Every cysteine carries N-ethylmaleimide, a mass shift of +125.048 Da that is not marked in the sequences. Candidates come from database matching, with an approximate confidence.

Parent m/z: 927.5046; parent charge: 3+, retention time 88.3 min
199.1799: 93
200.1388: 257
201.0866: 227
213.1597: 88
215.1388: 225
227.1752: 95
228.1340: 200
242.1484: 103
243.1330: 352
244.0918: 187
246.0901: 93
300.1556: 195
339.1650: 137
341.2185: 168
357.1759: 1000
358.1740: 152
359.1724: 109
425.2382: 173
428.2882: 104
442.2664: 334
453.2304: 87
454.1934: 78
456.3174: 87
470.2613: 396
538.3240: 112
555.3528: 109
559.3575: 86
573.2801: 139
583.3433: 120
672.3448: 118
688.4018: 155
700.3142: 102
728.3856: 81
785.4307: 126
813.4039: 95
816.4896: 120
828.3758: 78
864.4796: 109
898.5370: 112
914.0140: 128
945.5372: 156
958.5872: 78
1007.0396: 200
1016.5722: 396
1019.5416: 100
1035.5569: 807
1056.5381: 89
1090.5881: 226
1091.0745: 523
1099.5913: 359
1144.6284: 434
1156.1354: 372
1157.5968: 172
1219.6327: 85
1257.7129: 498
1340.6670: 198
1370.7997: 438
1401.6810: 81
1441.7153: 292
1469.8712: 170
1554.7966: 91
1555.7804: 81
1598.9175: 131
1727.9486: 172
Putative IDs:
1. LENLLQGGEVEEVILQAEKELSLAR | 99%
Modifications: none
Intensity explained: 75%
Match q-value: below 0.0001
Measured neutral mass: 2779.492 Da
Matched peaks: 199.1799 -> internal LL-CO | 200.1388 -> internal NL-CO | 201.0866 -> internal AE | 213.1597 -> internal VI | 215.1388 -> a2 | 227.1752 -> internal LL | 228.1340 -> internal NL | 242.1484 -> internal LQ | 243.1330 -> b2 | 244.0918 -> internal EN | 339.1650 -> b3-H2O | 341.2185 -> internal NLL | 357.1759 -> b3 | 442.2664 -> a4 | 453.2304 -> b4-NH3 | 470.2613 -> b4 | 555.3528 -> a5 | 559.3575 -> y5 | 583.3433 -> b5 | 688.4018 -> y6 | 816.4896 -> y7 | 864.4796 -> y15++ | 914.0140 -> y16++ | 945.5372 -> y8 | 1007.0396 -> y18++ | 1016.5722 -> y9 | 1035.5569 -> y19++ | 1090.5881 -> y20-H2O++ | 1091.0745 -> y20-NH3++ | 1099.5913 -> y20++ | 1144.6284 -> y10 | 1156.1354 -> y21++ | 1257.7129 -> y11 | 1370.7997 -> y12 | 1469.8712 -> y13 | 1598.9175 -> y14 | 1727.9486 -> y15

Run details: The sample was taken from Rattus norvegicus. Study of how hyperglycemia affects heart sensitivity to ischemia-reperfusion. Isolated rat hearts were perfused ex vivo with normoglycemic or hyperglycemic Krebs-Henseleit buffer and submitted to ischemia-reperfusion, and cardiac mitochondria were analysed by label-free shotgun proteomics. Conditions of this sample: material: cardiac mitochondria; treatment: ex vivo ischemia-reperfusion; medium: hyperglycemic Krebs-Henseleit buffer. Enzymatic digestion was performed using trypsin. Instrument used: Q Exactive HF.